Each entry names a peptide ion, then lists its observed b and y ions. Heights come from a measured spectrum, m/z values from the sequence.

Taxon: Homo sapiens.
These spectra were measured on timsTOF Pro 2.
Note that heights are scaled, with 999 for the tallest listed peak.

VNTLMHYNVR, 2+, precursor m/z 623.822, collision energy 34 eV
* mz=315.166; abundance=726; label=b3
* mz=551.294; abundance=348; label=y4
* mz=688.353; abundance=999; label=y5
* mz=819.393; abundance=666; label=y6
* mz=932.477; abundance=363; label=y7
* mz=1033.525; abundance=166; label=y8

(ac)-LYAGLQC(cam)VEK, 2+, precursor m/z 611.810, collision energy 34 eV
* mz=319.165; abundance=302; label=b2
* mz=390.202; abundance=743; label=b3
* mz=663.313; abundance=999; label=y5
* mz=776.397; abundance=488; label=y6
* mz=904.456; abundance=232; label=y8

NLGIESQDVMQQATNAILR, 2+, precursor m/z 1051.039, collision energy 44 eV
* mz=228.134; abundance=390; label=b2
* mz=285.156; abundance=468; label=b3
* mz=288.203; abundance=156; label=y2
* mz=398.240; abundance=468; label=b4
* mz=401.287; abundance=156; label=y3
* mz=472.324; abundance=578; label=y4
* mz=527.282; abundance=406; label=b5
* mz=586.367; abundance=640; label=y5
* mz=614.314; abundance=172; label=b6
* mz=687.415; abundance=531; label=y6
* mz=742.373; abundance=375; label=b7
* mz=758.452; abundance=999; label=y7
* mz=886.510; abundance=312; label=y8
* mz=956.468; abundance=827; label=b9
* mz=1014.569; abundance=328; label=y9
* mz=1087.509; abundance=343; label=b10
* mz=1145.609; abundance=390; label=y10
* mz=1359.705; abundance=343; label=y12
* mz=1414.663; abundance=421; label=b13
* mz=1574.796; abundance=578; label=y14

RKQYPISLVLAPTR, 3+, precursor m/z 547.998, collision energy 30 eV
* mz=276.167; abundance=281; label=y2
* mz=373.219; abundance=442; label=y3
* mz=413.262; abundance=115; label=b3
* mz=437.251; abundance=431; label=b7++
* mz=444.257; abundance=620; label=y4
* mz=493.793; abundance=281; label=b8++
* mz=543.327; abundance=408; label=b9++
* mz=557.341; abundance=999; label=y5
* mz=576.325; abundance=304; label=b4
* mz=635.388; abundance=166; label=b11++
* mz=656.409; abundance=270; label=y6
* mz=673.378; abundance=132; label=b5
* mz=769.493; abundance=603; label=y7
* mz=786.462; abundance=126; label=b6
* mz=856.525; abundance=241; label=y8
* mz=873.494; abundance=57; label=b7
* mz=969.609; abundance=235; label=y9
* mz=986.578; abundance=235; label=b8
* mz=1066.662; abundance=264; label=y10
* mz=1085.647; abundance=333; label=b9

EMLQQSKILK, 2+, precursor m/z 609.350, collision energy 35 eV
* mz=260.197; abundance=550; label=y2
* mz=261.090; abundance=449; label=b2
* mz=373.281; abundance=204; label=y3
* mz=501.376; abundance=938; label=y4
* mz=502.233; abundance=449; label=b4
* mz=588.408; abundance=204; label=y5
* mz=630.292; abundance=204; label=b5
* mz=716.466; abundance=449; label=y6
* mz=717.324; abundance=591; label=b6
* mz=844.525; abundance=714; label=y7
* mz=957.609; abundance=265; label=y8
* mz=958.503; abundance=265; label=b8
* mz=1071.587; abundance=999; label=b9

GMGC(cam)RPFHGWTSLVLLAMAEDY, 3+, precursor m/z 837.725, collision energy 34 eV
* mz=297.108; abundance=290; label=y2
* mz=426.151; abundance=508; label=y3
* mz=497.188; abundance=999; label=y4
* mz=593.755; abundance=201; label=b10++
* mz=628.228; abundance=395; label=y5
* mz=687.795; abundance=435; label=b12++
* mz=699.265; abundance=81; label=y6
* mz=744.337; abundance=105; label=b13++
* mz=793.871; abundance=346; label=b14++
* mz=806.344; abundance=282; label=b7
* mz=812.349; abundance=193; label=y7
* mz=850.413; abundance=749; label=b15++
* mz=906.955; abundance=781; label=b16++
* mz=942.474; abundance=935; label=b17++
* mz=943.403; abundance=177; label=b8
* mz=1007.994; abundance=218; label=b18++
* mz=1043.513; abundance=459; label=b19++
* mz=1108.034; abundance=89; label=b20++
* mz=1165.548; abundance=89; label=b21++
* mz=1487.667; abundance=185; label=b13
* mz=1586.735; abundance=97; label=b14

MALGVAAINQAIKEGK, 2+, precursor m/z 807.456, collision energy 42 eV
* mz=316.169; abundance=722; label=b3
* mz=333.177; abundance=722; label=y3
* mz=373.190; abundance=400; label=b4
* mz=461.272; abundance=907; label=y4
* mz=472.259; abundance=154; label=b5
* mz=543.296; abundance=169; label=b6
* mz=574.356; abundance=307; label=y5
* mz=614.333; abundance=446; label=b7
* mz=727.417; abundance=154; label=b8
* mz=887.495; abundance=169; label=y8
* mz=1000.579; abundance=169; label=y9
* mz=1071.616; abundance=999; label=y10
* mz=1142.653; abundance=569; label=y11
* mz=1241.721; abundance=154; label=y12
* mz=1298.743; abundance=400; label=y13
* mz=1410.777; abundance=184; label=b14

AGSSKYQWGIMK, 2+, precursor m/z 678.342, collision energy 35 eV
* mz=278.153; abundance=863; label=y2
* mz=431.225; abundance=542; label=b5
* mz=448.259; abundance=457; label=y4
* mz=722.347; abundance=863; label=b7
* mz=762.397; abundance=423; label=y6
* mz=925.460; abundance=999; label=y7
* mz=965.448; abundance=169; label=b9
* mz=1053.555; abundance=186; label=y8
* mz=1078.532; abundance=914; label=b10
* mz=1140.587; abundance=372; label=y9

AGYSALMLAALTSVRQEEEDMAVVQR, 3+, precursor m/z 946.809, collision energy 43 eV
* mz=292.129; abundance=676; label=b3
* mz=379.161; abundance=294; label=b4
* mz=450.198; abundance=147; label=b5
* mz=474.234; abundance=397; label=y8++
* mz=563.282; abundance=367; label=b6
* mz=572.352; abundance=411; label=y5
* mz=694.323; abundance=500; label=b7
* mz=703.392; abundance=176; label=y6
* mz=745.357; abundance=470; label=y12++
* mz=838.407; abundance=411; label=y14++
* mz=878.444; abundance=543; label=b9
* mz=888.931; abundance=896; label=y15++
* mz=945.473; abundance=705; label=y16++
* mz=946.483; abundance=397; label=b18++
* mz=947.461; abundance=147; label=y8
* mz=949.481; abundance=162; label=b10
* mz=980.991; abundance=632; label=y17++
* mz=1016.510; abundance=602; label=y18++
* mz=1073.052; abundance=793; label=y19++
* mz=1138.572; abundance=676; label=y20++
* mz=1195.114; abundance=999; label=y21++
* mz=1230.633; abundance=602; label=y22++
* mz=1274.149; abundance=147; label=y23++
* mz=1333.605; abundance=367; label=y11

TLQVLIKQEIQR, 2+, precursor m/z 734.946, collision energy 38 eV
* mz=303.178; abundance=232; label=y2
* mz=343.198; abundance=246; label=b3
* mz=416.262; abundance=87; label=y3
* mz=442.266; abundance=999; label=b4
* mz=555.350; abundance=492; label=b5
* mz=668.434; abundance=282; label=b6
* mz=673.363; abundance=159; label=y5
* mz=801.458; abundance=434; label=y6
* mz=914.542; abundance=72; label=y7
* mz=1027.626; abundance=622; label=y8
* mz=1053.630; abundance=224; label=b9
* mz=1126.694; abundance=369; label=y9
* mz=1254.753; abundance=340; label=y10

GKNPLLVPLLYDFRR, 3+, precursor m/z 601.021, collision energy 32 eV
* mz=478.288; abundance=999; label=y3
* mz=540.303; abundance=807; label=y8++
* mz=589.838; abundance=137; label=y9++
* mz=593.315; abundance=164; label=y4
* mz=646.380; abundance=137; label=y10++
* mz=702.922; abundance=766; label=y11++
* mz=751.448; abundance=807; label=y12++
* mz=756.379; abundance=424; label=y5
* mz=1079.600; abundance=684; label=y8